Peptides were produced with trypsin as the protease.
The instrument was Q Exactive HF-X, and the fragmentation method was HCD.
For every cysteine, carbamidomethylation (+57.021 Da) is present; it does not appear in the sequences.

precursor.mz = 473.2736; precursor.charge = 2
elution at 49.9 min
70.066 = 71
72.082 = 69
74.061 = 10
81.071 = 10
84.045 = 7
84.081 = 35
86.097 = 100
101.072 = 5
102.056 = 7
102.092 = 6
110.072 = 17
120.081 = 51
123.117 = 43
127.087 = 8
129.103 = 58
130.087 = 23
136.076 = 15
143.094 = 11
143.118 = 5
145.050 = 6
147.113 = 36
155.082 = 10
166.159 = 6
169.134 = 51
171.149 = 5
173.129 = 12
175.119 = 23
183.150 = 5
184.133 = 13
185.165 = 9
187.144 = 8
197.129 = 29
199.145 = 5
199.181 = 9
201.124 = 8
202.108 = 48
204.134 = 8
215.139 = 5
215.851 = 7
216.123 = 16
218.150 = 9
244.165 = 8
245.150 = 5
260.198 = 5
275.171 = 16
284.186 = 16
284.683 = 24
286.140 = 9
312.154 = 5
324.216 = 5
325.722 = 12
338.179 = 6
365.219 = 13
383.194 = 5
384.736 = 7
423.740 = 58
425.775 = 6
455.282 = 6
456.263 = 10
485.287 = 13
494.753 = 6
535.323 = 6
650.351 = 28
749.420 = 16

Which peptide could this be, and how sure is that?
VPVDAVFAK (confident, 99%)

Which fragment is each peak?
y1 +K (147.113); y2 +A (218.150); y3 +F (365.219); y5 +AV (535.323); y6 +D (650.351); y7 +V (749.420); y8++ +P (423.740); b2 +VP (197.129); y1-H2O (129.103); y1-NH3 (130.087); y2-NH3 (201.124); a2 (169.134); internal-VDA (286.140); internal-PVD (312.154); internal-PVDA (383.194); imm(P) (70.066); imm(V) (72.082); imm(K-NH3) (84.081); imm(F) (120.081)

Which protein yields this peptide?
Ribosomal protein L3 (Esi_0110_0046, D7FHR5), residues 236 to 244.